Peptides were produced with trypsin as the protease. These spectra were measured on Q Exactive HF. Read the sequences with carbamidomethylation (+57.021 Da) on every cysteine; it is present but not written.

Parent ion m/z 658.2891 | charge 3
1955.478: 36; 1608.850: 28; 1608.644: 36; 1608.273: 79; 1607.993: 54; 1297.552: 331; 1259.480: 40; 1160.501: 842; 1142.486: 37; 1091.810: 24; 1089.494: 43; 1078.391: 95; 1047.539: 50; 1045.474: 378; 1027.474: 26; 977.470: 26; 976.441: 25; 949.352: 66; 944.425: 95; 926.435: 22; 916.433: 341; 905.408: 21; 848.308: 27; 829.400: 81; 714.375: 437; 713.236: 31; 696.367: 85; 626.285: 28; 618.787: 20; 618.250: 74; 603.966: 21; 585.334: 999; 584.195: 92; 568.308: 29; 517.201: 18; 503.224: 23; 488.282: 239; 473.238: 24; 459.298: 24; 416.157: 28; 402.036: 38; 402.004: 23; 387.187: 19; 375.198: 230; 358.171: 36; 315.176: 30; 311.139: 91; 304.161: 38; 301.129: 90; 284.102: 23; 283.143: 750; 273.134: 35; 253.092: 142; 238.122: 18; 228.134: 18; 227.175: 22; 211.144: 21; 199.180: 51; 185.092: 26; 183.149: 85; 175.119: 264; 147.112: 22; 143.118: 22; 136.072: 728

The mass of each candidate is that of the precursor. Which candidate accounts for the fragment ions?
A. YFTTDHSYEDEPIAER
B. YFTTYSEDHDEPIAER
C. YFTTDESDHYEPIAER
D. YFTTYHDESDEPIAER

D
b and y ions matched in the spectrum: 10 for A, 11 for B, 9 for C and 13 for D.

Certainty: 99%
Explained peaks: 175.119 is y1, 183.149 is int. PI-CO, 211.144 is int. PI, 253.092 is int. HD, 273.134 is int. YH-CO, 283.143 is a2, 301.129 is int. YH, 304.161 is y2, 311.139 is b2, 358.171 is y3-NH3, 375.198 is y3, 416.157 is int. YHD, 488.282 is y4, 503.224 is int. TTYH, 517.201 is int. TYHD, 568.308 is y5-NH3, 585.334 is y5, 696.367 is y6-H2O, 714.375 is y6, 829.400 is y7, 916.433 is y8, 1027.474 is y9-H2O, 1045.474 is y9, 1142.486 is y10-H2O, 1160.501 is y10, 1259.480 is b10, 1297.552 is y11